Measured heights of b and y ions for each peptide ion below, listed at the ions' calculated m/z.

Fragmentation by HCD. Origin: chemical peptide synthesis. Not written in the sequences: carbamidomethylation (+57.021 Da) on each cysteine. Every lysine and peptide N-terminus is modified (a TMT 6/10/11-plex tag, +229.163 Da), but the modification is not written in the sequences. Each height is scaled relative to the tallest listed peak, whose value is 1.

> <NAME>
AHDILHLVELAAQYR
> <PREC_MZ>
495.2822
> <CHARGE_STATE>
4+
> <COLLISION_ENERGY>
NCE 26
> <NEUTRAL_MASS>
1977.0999
#m/e,abundance,annotation
175.119,0.02,y1
219.637,0.03,b2++
233.624,0.02,y3++
269.143,0.06,y4++
277.150,0.02,b3++
304.661,0.04,y5++
306.178,0.02,b6+++
333.692,0.01,b4++
338.182,0.12,y2
343.873,0.07,b7+++
361.203,0.02,y6++
376.896,0.06,b8+++
390.234,0.01,b5++
419.910,0.32,b9+++
457.605,0.09,b10+++
458.764,0.42,b6++
466.241,0.25,y3
481.284,0.02,b11+++
515.306,0.32,b7++
537.278,0.51,y4
553.293,0.04,b3
564.840,0.19,b8++
608.315,0.36,y5
629.361,1.00,b9++
666.377,0.02,b4
685.903,0.38,b10++
721.399,0.23,y6
756.940,0.02,b12++
779.461,0.06,b5
850.442,0.14,y7
916.520,0.01,b6
949.510,0.02,y8

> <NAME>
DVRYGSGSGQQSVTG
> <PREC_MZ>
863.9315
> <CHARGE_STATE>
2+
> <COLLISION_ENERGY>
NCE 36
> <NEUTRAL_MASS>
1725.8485
#m/e,abundance,annotation
177.087,0.15,y2
276.155,0.01,y3
345.197,0.20,b1
444.266,0.03,b2
554.783,0.06,b9++
600.367,0.03,b3
618.812,0.26,b10++
682.841,0.78,b11++
726.357,1.00,b12++
775.892,0.24,b13++
826.416,0.10,b14++
907.484,0.02,b6
1051.537,0.02,b8
1108.558,0.04,b9
1236.617,0.09,b10
1283.597,0.02,y13
1364.676,0.05,b11
1382.666,0.15,y14
1451.708,0.04,b12

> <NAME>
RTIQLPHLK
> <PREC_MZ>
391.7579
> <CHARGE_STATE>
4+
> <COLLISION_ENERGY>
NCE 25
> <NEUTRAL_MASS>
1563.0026
#m/e,abundance,annotation
193.639,0.02,b1++
244.163,0.02,b2++
245.184,0.13,y2++
300.705,0.01,b3++
313.713,0.04,y3++
359.224,0.57,b7+++
362.239,0.08,y4++
364.734,0.36,b4++
376.276,0.88,y1
396.919,0.06,b8+++
418.781,0.02,y5++
421.276,1.00,b5++
469.803,0.62,b6++
482.811,0.04,y6++
489.360,0.99,y2
538.332,0.79,b7++
626.419,0.09,y3
723.471,0.03,y4
728.462,0.02,b4
841.546,0.05,b5